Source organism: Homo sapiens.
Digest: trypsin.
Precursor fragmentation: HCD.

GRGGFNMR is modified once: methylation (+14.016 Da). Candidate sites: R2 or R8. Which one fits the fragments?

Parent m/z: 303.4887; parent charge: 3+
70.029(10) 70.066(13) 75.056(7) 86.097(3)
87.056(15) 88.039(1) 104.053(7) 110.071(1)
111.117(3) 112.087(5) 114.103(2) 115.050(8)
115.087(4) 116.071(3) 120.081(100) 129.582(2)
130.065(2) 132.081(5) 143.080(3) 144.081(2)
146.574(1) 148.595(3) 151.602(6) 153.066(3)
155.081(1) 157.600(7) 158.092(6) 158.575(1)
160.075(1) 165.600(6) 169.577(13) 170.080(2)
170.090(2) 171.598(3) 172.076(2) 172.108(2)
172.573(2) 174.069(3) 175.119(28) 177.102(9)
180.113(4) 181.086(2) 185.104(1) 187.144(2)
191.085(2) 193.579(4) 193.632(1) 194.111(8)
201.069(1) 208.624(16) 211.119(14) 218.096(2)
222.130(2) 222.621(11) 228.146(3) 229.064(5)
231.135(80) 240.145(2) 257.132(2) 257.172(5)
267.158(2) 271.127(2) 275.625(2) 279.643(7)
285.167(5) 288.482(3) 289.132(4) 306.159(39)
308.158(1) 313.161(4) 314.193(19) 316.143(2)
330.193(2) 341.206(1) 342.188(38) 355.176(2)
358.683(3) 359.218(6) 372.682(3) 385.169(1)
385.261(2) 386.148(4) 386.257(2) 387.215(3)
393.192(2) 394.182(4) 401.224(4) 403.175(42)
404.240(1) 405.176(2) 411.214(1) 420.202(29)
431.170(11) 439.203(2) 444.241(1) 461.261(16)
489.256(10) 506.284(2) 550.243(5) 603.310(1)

The modification lies on R2, hence GR[Methyl]GGFNMR. Putting the modification on R2 matches y2 at 306.159, b4 at 342.188 and y3 at 420.202; putting it on R8 does not.

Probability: 0.99
Ion assignments: 87.056 immonium N, 104.053 immonium M, 112.087 immonium R-NH3, 115.050 int. GG, 120.081 immonium F, 158.092 y1-NH3, 171.598 b4++, 175.119 y1, 211.119 b2-NH3, 228.146 b2, 257.172 a3, 267.158 b3-H2O, 275.625 y4-NH3++, 285.167 b3, 289.132 y2-NH3, 306.159 y2, 314.193 a4, 342.188 b4, 403.175 y3-NH3, 420.202 y3, 461.261 a5, 489.256 b5, 550.243 y4-NH3